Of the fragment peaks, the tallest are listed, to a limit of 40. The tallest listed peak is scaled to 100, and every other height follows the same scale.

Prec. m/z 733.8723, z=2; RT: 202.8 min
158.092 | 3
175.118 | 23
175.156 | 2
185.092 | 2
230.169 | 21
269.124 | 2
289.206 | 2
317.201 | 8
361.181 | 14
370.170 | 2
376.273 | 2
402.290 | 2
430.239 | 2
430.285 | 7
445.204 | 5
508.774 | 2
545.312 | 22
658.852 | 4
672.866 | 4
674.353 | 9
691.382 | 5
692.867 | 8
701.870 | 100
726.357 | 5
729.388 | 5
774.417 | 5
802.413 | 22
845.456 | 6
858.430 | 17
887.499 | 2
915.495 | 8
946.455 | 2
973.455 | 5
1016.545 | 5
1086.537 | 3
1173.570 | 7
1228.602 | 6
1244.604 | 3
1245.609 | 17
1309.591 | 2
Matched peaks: 175.118 -> y1 +R, 317.201 -> b1 +[+229.1629]-S, 430.285 -> b2 +I, 545.312 -> b3 +D, 674.353 -> b4 +E, 802.413 -> b5 +Q, 915.495 -> b6 +L, 1016.545 -> b7 +T, 158.092 -> y1-NH3, 729.388 -> y6-CH4SO, 858.430 -> y7-CH4SO, 973.455 -> y8-CH4SO, 1086.537 -> y9-CH4SO, 289.206 -> a1, 402.290 -> a2, 774.417 -> a5, 887.499 -> a6, 701.870 -> precursor-CH4SO²⁺, 230.169 -> intact tag
Call: [+229.1629]-SIDEQLTM[+15.9949]ER
Match confidence: confident
Alternative assignments: n/a
Error: +1.0 ppm
Matched intensity: 73%
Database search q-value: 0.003
Protein match: Central apparatus associated protein C1a-34 (CHLRE_06g256450v5, Q45QX4)
Protein positions: 86-95
Precursor neutral mass: 1465.730 Da
Order not fixed by the main ion series: M8-E9

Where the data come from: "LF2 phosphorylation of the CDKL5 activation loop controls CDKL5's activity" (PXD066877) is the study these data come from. Source organism: Chlamydomonas reinhardtii. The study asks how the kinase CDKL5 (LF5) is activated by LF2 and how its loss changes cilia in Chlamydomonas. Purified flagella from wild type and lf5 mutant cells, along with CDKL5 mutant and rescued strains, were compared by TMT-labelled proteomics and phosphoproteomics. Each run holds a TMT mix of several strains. The sample: method: TMT 6-plex, Q Exactive Plus. Enzyme: trypsin. Tandem mass spectra were obtained by HCD.